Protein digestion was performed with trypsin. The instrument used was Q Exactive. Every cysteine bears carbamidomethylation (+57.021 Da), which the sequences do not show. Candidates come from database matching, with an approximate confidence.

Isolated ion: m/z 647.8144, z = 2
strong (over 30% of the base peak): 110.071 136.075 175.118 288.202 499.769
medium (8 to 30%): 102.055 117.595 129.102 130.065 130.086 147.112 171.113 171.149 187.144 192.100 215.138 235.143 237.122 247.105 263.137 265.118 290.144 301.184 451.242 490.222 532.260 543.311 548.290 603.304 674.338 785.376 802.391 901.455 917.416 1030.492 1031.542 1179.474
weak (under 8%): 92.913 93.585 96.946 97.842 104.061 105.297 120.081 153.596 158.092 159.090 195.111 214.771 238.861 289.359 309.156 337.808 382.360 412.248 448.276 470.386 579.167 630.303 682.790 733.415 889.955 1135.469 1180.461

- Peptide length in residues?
  It has 11 residues.

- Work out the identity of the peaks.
  102.055 imm E, 136.075 imm Y, 158.092 y1-NH3, 175.118 y1, 237.122 a2, 247.105 b2-H2O, 265.118 b2, 288.202 y2, 532.260 y4, 603.304 y5, 674.338 y6, 785.376 y7-NH3, 802.391 y7, 917.416 y8, 1030.492 y9

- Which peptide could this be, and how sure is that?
  YTLDQAAEDIR
Confidence in the match: 99%
Competing matches: -

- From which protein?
  Putative 3-oxoadipate enol-lactonase (NITMOv2_4059, A0A0K2GHL3), residues 65 to 75.